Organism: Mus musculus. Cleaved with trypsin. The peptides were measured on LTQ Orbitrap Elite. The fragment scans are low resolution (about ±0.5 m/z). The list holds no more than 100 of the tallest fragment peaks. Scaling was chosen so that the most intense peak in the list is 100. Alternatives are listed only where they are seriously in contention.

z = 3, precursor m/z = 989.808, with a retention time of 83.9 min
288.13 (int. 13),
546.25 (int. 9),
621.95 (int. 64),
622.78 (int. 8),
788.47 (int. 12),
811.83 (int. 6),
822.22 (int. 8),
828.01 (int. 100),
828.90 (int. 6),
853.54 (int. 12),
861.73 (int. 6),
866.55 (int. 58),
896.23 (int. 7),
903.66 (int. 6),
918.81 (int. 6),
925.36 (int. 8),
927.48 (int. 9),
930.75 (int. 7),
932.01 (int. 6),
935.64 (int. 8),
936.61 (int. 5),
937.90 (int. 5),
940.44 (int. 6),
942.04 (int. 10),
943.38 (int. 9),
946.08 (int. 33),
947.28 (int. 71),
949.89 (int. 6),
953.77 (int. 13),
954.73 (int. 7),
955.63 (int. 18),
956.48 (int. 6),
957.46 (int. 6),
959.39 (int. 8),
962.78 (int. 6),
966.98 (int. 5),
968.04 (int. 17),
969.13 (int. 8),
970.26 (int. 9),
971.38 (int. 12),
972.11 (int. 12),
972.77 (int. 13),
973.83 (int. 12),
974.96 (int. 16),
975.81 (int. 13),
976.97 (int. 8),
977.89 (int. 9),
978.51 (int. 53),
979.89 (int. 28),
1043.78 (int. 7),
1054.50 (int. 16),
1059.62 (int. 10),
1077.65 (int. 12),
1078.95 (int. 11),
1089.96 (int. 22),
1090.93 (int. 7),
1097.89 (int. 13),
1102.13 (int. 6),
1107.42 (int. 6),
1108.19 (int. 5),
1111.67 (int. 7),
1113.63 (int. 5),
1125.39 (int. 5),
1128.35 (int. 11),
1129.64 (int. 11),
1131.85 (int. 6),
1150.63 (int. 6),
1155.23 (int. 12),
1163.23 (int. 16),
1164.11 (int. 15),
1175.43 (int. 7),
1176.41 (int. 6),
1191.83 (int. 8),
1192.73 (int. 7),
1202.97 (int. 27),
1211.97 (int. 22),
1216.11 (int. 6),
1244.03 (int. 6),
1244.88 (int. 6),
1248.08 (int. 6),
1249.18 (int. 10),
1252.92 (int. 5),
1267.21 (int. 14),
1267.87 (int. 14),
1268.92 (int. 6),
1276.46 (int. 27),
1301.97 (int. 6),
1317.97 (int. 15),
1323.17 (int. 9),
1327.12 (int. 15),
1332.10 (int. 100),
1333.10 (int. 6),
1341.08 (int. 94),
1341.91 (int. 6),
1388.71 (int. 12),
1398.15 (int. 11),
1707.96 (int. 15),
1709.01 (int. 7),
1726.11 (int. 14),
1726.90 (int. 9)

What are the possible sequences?
ELEDRFASEANGYQDNIARLEEEIR
Posterior probability: 99%

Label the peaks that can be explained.
288.13 y2+, 546.25 y4+, 621.95 y10++, 788.47 y6+, 828.01 y21+++, 853.54 y14++, 866.55 y22+++, 927.48 y7-NH3+, 946.08 y16++, 947.28 y24+++, 968.04 b17-H2O++, 1054.50 y18++, 1059.62 b9-H2O+, 1077.65 b9+, 1089.96 y19++, 1111.67 y9-NH3+, 1163.23 y20++, 1211.97 b21++, 1267.21 b22-H2O++, 1276.46 b22++, 1332.10 b23-H2O++ or b23-NH3++, 1341.08 b23++